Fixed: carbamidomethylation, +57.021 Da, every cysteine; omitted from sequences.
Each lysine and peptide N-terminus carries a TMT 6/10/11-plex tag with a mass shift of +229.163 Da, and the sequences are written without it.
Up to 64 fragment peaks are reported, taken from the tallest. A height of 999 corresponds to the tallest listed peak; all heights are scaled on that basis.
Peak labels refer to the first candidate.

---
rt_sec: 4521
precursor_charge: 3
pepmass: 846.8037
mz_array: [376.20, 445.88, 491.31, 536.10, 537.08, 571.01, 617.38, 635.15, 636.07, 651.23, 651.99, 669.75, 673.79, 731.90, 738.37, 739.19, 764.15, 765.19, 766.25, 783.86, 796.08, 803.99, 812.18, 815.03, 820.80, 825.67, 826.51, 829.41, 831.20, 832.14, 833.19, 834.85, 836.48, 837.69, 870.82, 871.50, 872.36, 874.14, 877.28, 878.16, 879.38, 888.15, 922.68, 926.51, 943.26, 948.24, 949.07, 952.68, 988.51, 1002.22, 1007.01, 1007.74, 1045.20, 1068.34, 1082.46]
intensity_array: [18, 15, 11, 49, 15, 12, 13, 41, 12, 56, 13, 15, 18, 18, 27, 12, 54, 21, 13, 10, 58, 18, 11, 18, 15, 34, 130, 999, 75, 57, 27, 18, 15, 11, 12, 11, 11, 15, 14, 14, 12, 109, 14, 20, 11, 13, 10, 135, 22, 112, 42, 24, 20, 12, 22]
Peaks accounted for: y2 536.10 | y2 iso1 537.08 | y3 635.15 | y3 iso1 636.07 | b9²⁺ 738.37 | y4 764.15 | y4 iso1 765.19 | b10²⁺ 796.08 | b11²⁺ 831.20 | b12²⁺ 888.15 | b13²⁺ 952.68 | b14²⁺ 1002.22
Assignment: KTSDETLLEDAIEVCK (99%)
Mods: only the fixed ones
Monoisotopic mass: 2537.3867 Da
Error: +1.0 ppm
Matched intensity: 27%
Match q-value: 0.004
From protein: Ubiquitin carboxyl-terminal hydrolase isozyme L3 (Uchl3, Q9JKB1)
Position in protein: 195-210
Species: Mus musculus
Neutral mass: 2537.389 Da
Cleavage: one end was not made by the enzyme
Residues the ladder does not order: K1-E9, C15-K16

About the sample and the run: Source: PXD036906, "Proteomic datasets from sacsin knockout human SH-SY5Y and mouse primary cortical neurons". Taxonomy: Mus musculus. Enzymatic digestion was performed using trypsin. Fragmentation | CID. Expect fragment mass errors of up to 0.5 m/z.